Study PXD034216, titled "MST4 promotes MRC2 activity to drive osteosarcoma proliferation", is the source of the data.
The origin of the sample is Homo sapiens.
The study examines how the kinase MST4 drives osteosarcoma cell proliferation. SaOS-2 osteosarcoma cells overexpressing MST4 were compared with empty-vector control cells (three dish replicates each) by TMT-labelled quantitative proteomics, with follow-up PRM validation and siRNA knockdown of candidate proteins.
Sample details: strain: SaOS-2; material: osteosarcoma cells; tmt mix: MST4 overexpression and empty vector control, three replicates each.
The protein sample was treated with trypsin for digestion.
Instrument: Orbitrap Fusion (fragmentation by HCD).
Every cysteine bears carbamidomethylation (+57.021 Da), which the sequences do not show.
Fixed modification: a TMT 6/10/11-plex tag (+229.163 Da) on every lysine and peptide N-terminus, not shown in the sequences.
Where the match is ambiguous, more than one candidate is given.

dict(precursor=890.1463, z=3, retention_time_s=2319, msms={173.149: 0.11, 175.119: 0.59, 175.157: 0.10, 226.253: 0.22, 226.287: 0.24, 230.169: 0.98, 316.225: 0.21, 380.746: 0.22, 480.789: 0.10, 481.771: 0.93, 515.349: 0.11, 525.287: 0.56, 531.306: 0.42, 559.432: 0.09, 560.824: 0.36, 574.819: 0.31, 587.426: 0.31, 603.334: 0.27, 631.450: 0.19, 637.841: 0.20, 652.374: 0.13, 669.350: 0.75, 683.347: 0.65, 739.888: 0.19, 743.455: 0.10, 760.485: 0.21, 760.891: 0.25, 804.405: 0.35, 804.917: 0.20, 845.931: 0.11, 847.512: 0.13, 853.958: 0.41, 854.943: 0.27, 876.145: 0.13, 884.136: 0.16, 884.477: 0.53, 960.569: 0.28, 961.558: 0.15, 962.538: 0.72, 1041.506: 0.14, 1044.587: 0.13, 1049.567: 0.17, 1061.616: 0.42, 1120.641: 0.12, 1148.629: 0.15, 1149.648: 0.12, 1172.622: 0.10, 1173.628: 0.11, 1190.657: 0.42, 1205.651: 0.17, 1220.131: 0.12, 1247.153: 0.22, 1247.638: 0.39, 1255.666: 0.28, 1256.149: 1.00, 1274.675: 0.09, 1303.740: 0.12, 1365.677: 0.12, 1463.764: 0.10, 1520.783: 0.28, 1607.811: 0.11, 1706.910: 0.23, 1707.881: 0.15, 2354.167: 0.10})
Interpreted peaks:
175.119 y1 +R
631.450 y3 +VK
316.225 y3^2
760.485 y4 +E
380.746 y4^2
960.569 y6 +AE
480.789 y6^2
1061.616 y7 +T
531.306 y7^2
1190.657 y8 +E
1303.740 y9 +L
652.374 y9^2
1463.764 y10 +C
1520.783 y11 +G
760.891 y11^2
1706.910 y13 +SV
853.958 y13^2
1041.506 y16^2 +MED
587.426 b1 +K
847.512 b3 +ME
962.538 b4 +D
481.771 b4^2
1049.567 b5 +S
525.287 b5^2
1148.629 b6 +V
574.819 b6^2
1205.651 b7 +G
603.334 b7^2
1365.677 b8 +C
683.347 b8^2
739.888 b9^2 +L
1607.811 b10 +E
804.405 b10^2
854.943 b11^2 +T
1247.638 b16^2
515.349 y2-NH3
743.455 y4-NH3
1044.587 y7-NH3
1173.628 y8-NH3
845.931 b11-H2O^2
559.432 a1
1120.641 a6
884.136 parent-H2O^3
884.477 parent-NH3^3
230.169 whole tag
Top hit: KMEDSVGCLETAEEVKR
Certainty: 99%
Also possible: none found
Modified residues: only the fixed ones; Chemical formula: C104[13C]12H197N26[15N]3O37S2; Intensity explained: 74%; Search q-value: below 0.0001; Protein's organism: Homo sapiens; Order not shown by the fragments: M2-E3, A12-E13, V15-K16